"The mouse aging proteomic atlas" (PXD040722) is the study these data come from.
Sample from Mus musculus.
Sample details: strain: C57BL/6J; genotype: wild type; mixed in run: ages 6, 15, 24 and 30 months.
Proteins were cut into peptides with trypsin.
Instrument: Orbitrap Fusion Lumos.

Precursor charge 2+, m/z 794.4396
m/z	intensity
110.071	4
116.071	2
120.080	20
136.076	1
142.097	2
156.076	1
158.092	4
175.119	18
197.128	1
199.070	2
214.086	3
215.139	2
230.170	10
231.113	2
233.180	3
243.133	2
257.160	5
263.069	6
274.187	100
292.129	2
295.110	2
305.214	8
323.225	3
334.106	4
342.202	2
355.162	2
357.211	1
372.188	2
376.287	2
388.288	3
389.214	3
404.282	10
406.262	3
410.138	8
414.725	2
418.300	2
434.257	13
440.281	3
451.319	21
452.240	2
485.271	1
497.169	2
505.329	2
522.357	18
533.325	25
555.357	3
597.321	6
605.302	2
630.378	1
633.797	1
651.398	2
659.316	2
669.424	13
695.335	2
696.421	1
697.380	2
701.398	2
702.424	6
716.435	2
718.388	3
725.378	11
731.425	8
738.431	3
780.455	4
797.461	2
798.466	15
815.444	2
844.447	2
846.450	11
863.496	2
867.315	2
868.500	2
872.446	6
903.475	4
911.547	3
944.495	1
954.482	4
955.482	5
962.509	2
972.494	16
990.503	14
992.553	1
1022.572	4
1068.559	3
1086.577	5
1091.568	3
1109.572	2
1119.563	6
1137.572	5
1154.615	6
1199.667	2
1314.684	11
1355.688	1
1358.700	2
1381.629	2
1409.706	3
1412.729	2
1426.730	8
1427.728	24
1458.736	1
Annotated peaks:
  175.119 y1 +R
  274.187 y2 +V
  389.214 y3 +D
  716.435 y6 +TIL
  863.496 y7 +F
  1154.615 y9 +YQ
  434.257 b1 +(tmtpro)-E
  597.321 b2 +Y
  725.378 b3 +Q
  872.446 b4 +F
  1086.577 b6 +TI
  1199.667 b7 +L
  1314.684 b8 +D
  158.092 y1-NH3
  257.160 y2-NH3
  372.188 y3-NH3
  485.271 y4-NH3
  955.482 b5-H2O
  1068.559 b6-H2O
  406.262 a1
  697.380 a3
  844.447 a4
  342.202 internal-ILD
  120.080 F immonium
  136.076 Y immonium
  305.214 intact tag
Likeliest peptide: (tmtpro)-EYQFTILDVR
Confidence in the match: very high, 99%
Chemical formula: C67[13C]7H115N15[15N]2O21
Theoretical neutral mass: 1586.8629 Da
Share of listed intensity explained: 41%
Protein: Holocytochrome c-type synthase (Hccs, P53702)
Taxon: Mus musculus
Precursor neutral mass: 1586.865 Da
Order not shown by the fragments: T5-I6